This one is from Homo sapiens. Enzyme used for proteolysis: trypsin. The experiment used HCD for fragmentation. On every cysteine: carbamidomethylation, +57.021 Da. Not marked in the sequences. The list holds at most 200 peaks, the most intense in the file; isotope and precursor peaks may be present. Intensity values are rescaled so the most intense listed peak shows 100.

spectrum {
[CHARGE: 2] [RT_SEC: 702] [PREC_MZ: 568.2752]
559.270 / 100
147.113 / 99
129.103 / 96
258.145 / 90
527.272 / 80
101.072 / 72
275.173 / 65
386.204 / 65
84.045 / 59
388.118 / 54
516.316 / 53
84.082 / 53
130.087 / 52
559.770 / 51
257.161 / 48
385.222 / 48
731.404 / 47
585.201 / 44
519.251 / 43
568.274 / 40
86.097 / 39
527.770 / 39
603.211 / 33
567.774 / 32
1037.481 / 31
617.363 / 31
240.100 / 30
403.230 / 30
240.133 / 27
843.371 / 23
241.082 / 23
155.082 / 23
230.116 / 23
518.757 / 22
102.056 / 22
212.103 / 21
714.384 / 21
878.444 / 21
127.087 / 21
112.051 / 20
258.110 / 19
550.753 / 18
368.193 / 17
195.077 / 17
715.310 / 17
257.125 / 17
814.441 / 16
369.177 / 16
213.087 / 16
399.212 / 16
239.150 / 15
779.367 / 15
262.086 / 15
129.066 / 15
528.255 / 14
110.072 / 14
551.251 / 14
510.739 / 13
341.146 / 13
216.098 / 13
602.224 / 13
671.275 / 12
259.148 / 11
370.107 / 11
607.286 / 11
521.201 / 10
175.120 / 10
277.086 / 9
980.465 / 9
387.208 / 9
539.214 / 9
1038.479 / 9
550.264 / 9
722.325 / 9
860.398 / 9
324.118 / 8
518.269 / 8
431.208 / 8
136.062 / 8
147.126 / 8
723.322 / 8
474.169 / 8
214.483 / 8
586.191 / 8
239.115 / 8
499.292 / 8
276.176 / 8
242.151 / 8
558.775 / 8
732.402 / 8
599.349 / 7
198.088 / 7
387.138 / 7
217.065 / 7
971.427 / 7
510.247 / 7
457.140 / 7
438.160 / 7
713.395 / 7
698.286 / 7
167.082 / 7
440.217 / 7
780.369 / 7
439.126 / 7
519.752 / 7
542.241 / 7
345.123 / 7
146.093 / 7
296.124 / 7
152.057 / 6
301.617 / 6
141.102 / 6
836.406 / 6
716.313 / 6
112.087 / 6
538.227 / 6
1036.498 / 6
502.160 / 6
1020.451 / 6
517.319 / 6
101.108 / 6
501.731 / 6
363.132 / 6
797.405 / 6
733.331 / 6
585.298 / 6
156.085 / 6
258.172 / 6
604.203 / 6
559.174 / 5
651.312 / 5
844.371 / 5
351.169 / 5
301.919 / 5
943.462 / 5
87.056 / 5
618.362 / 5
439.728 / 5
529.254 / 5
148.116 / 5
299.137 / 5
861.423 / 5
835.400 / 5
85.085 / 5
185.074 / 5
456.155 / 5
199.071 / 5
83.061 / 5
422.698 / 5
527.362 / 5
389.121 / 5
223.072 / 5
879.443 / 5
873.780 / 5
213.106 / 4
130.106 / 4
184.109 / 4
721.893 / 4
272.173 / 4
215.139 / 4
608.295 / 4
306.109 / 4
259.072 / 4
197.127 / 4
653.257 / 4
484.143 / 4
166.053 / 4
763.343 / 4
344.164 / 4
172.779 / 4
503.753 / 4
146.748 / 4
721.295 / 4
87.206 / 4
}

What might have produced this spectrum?
QEM[Oxidation]NTLQQK
Confidence in the match: 99%

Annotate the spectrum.
y1 at 147.113, y2 at 275.173, y3 at 403.230, y4 at 516.316, y5 at 617.363, y6 at 731.404, y7 at 878.444, y7^2 at 439.728, b2 at 258.110, y1-H2O at 129.103, y1-NH3 at 130.087, y2-H2O at 257.161, y2-NH3 at 258.145, y3-H2O at 385.222, y3-NH3 at 386.204, y4-NH3 at 499.292, y5-H2O at 599.349, y6-H2O at 713.395, y6-NH3 at 714.384, y7-CH4SO at 814.441, y7-NH3 at 861.423, y7-NH3^2 at 431.208, b2-H2O at 240.100, b2-NH3 at 241.082, b3-CH4SO at 341.146, b3-H2O at 387.138, b3-NH3 at 388.118, b4-NH3 at 502.160, b5-H2O at 602.224, b5-NH3 at 603.211, b6-H2O at 715.310, b7-H2O at 843.371, b8-H2O at 971.427, a1 at 101.072, a2 at 230.116, p-H2O^2 at 559.270, p^2 at 568.274, TL-H2O internal at 197.127, NT-H2O internal at 198.088, TL internal at 215.139, NT internal at 216.098, LQ internal at 242.151, QQ internal at 257.125, M[Oxidation]N internal at 262.086, EM[Oxidation] internal at 277.086, M[Oxidation]NT-H2O internal at 345.123, M[Oxidation]NT internal at 363.132, E-H2O immonium at 84.045, K-NH3 immonium at 84.082, L/I immonium at 86.097, N immonium at 87.056, K immonium at 101.108, E immonium at 102.056, K-NH3 immonium 13C at 85.085, y1-H2O 13C at 130.106, y1 13C at 148.116, y2-NH3 13C at 259.148, y2 13C at 276.176, y3-NH3 13C at 387.208, b3-NH3 13C at 389.121, y4 13C at 517.319, p-H2O^2 13C at 559.770, y5 13C at 618.362, b6-H2O 13C at 716.313, y6 13C at 732.402, b7-H2O 13C at 844.371, y7 13C at 879.443

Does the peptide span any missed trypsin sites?
No.